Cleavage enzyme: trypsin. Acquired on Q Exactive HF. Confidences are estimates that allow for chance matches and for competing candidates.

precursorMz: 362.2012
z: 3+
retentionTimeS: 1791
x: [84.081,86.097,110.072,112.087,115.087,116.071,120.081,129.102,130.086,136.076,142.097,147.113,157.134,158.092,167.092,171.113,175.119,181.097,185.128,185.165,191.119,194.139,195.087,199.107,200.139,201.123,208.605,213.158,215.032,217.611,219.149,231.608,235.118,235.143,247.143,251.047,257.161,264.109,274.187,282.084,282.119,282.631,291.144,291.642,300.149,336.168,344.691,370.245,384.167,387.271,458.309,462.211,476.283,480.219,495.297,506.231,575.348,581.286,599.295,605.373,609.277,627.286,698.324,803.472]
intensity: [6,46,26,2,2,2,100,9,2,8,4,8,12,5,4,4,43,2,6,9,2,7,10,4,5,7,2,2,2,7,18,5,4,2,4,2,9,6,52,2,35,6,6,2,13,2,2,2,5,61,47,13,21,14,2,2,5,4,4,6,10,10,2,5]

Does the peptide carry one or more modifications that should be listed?
None to report.

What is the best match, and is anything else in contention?
SGHPTFALVR
ID confidence: confident, 99%

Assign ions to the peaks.
175.119 y1; 274.187 y2; 387.271 y3; 194.139 y3 2+; 458.309 y4; 605.373 y5; 803.472 y7; 282.119 b3; 480.219 b5; 627.286 b6; 698.324 b7; 158.092 y1-NH3; 257.161 y2-NH3; 370.245 y3-NH3; 264.109 b3-H2O; 462.211 b5-H2O; 231.608 b5-H2O 2+; 609.277 b6-H2O; 599.295 a6; 157.134 AL-CO internal; 167.092 GH-CO internal; 171.113 PT-CO internal; 181.097 PT-H2O internal; 185.128 AL internal; 185.165 LV-CO internal; 195.087 GH internal; 199.107 PT internal; 213.158 LV internal; 235.118 HP internal; 336.168 HPT internal; 86.097 Imm-L/I; 110.072 Imm-H; 112.087 Imm-R-NH3; 120.081 Imm-F

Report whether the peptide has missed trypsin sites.
None.

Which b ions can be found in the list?
b3, b5, b6 and b7.

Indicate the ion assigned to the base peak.
Ion: Imm-F. m/z: 120.081. Corresponds to the immonium ion of phenylalanine.